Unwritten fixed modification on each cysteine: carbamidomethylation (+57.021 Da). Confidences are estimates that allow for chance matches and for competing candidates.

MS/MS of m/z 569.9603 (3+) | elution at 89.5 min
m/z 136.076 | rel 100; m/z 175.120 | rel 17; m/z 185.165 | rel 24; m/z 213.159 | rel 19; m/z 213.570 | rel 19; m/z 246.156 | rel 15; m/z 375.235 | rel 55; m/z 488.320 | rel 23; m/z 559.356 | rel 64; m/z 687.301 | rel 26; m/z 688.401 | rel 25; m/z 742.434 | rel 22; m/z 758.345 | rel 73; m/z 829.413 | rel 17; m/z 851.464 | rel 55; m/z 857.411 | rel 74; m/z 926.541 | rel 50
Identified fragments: 136.076 -> Y immonium; 857.411 -> b9; 758.345 -> b8; 559.356 -> y5; 851.464 -> y7; 375.235 -> y3; 687.301 -> b7; 688.401 -> y6; 488.320 -> y4; 829.413 -> a9; 175.120 -> y1
Match: SAADRADAVYEALLSR
Match probability: 99%
Competing matches: nothing close
Modifications: none; Precursor error: +0.2 ppm; Cleavages seen: 8 of 15; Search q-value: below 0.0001; Precursor neutral mass: 1706.859 Da

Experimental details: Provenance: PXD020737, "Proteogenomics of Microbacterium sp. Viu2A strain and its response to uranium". The sample material stems from Microbacterium sp. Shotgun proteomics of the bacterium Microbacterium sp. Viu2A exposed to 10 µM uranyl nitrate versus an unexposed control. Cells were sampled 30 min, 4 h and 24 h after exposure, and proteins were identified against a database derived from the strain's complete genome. Experimental condition: strain: Viu2A. Proteins were digested with trypsin. The measurements were made on Q Exactive HF.